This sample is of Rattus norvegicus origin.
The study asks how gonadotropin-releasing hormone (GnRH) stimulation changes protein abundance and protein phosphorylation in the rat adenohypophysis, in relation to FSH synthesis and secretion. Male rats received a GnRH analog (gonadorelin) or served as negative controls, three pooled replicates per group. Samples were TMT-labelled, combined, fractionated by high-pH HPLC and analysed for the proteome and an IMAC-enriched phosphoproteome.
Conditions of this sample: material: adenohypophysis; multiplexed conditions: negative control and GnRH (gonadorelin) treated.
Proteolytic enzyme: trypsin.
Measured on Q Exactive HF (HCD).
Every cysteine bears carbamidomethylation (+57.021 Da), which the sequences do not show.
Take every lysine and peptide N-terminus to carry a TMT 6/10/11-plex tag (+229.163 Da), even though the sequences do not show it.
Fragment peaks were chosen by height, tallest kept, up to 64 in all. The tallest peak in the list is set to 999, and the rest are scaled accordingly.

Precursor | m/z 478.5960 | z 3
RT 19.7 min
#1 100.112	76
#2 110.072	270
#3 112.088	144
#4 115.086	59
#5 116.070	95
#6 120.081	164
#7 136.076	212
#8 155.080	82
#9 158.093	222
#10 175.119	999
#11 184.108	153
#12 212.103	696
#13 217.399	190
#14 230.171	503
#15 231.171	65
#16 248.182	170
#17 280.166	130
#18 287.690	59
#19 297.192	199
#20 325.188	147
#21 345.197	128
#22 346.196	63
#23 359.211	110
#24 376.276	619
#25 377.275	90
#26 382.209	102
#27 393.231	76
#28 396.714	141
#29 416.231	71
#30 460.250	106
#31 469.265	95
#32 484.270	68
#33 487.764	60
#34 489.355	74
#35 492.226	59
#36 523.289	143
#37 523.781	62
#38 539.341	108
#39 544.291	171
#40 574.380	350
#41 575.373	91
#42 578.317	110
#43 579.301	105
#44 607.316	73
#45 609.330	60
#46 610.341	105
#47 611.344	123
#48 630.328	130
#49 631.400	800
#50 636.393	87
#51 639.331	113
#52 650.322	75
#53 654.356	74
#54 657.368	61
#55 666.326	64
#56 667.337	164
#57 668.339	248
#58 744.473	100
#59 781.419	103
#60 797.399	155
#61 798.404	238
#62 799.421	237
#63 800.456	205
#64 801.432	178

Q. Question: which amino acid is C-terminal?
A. It is arginine (R).

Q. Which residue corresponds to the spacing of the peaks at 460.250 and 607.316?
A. Observed difference: 147.066. Matching residue: phenylalanine (F). Residue mass: 147.068.

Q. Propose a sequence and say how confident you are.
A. DRPASAFAVDR, probability 0.98

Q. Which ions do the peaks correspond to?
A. 175.119 y1; 460.250 y4; 607.316 y5; 345.197 b1; 487.764 b7^2; 523.289 b8^2; 630.328 b10^2; 158.093 y1-17; 484.270 b2-17; 112.088 imm(R-17); 120.081 imm(F); 230.171 tag ion

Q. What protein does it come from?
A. Basement membrane-specific heparan sulfate proteoglycan core protein (Lama1, D4A409), residues 2882 to 2892; the same sequence is also encoded elsewhere (other genes: 1).

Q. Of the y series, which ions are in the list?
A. y1, y4 and y5.

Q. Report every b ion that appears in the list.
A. b1, b7, b8 and b10.